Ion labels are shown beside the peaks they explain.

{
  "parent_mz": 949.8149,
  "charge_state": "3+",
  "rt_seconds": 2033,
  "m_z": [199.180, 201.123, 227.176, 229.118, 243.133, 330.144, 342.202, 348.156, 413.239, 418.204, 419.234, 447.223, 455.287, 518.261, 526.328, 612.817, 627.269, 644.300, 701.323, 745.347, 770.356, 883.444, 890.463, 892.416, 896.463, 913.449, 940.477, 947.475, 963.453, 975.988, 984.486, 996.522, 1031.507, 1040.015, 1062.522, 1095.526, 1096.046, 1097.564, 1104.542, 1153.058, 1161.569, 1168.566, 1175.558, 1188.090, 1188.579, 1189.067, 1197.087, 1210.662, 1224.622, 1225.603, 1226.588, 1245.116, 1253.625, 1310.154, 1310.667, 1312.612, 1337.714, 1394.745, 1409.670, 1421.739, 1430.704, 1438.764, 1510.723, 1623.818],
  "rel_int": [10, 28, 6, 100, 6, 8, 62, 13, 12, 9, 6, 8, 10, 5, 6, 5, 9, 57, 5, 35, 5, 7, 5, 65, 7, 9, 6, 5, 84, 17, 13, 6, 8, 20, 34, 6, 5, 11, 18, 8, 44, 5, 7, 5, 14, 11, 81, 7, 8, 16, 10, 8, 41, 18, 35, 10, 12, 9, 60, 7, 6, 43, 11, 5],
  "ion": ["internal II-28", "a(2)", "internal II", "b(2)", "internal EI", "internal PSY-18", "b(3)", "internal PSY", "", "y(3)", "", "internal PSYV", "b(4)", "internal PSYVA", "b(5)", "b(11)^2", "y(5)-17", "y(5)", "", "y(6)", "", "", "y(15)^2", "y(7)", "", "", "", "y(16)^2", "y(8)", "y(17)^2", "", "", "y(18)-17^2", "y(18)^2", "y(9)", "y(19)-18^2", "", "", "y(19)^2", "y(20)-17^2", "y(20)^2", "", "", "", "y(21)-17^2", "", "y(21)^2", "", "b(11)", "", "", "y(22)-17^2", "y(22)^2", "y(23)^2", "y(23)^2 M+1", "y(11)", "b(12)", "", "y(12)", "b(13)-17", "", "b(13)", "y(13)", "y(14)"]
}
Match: VEIIANEQGNRITPSYVAFTPENER
Probability: 0.99
Not ruled out: none close
Calculated mass: 2846.4199 Da | Precursor mass error: +1.0 ppm | Intensity explained: 86% | Cleavages seen: 19 of 24 | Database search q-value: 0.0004 | Precursor neutral mass: 2846.423 Da

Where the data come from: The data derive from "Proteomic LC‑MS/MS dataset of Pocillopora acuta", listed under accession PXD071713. Derived from Pocillopora acuta. The study asks which coral proteins change at the onset of metamorphosis, from swimming planula to the metamorphosis-committed settler (stage 4). Pools of larvae from distinct brooding Pocillopora acuta parent colonies were sampled at both stages to consider maternal carry-over effects. Sample details: material: whole larvae (pool of 10); time: planula larva. Peptides were produced with trypsin as the protease. Fragment spectra were generated by HCD and measured on Q Exactive HF.